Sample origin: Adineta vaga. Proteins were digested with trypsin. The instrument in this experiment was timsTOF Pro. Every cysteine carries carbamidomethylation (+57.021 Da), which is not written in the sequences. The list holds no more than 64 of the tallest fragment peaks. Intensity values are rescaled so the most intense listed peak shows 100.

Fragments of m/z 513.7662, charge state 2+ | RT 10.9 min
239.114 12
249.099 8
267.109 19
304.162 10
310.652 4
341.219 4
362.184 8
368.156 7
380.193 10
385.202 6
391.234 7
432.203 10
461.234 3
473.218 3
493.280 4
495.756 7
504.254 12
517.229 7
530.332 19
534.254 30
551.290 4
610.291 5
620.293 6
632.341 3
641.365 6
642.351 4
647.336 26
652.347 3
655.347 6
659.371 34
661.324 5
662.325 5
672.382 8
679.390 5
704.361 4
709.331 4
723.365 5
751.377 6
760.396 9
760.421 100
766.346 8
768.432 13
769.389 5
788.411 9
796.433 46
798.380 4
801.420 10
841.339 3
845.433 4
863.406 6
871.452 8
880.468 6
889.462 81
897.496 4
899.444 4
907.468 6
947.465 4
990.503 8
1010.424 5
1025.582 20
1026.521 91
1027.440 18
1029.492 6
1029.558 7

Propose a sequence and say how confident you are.
HELITEER
Match confidence: almost certain
Other contenders: n/a

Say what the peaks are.
a2	239.114
b2-H2O	249.099
b2	267.109
y2	304.162
b6++	362.184
b3	380.193
b4	493.280
y4-NH3	517.229
y4	534.254
y5	647.336
b6	723.365
y6	760.421
y7-H2O	871.452
y7	889.462
precursor	1026.521

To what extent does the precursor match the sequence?
m/z (calc) = 513.7644; error = +3.6 ppm.

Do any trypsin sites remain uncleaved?
No missed cleavages.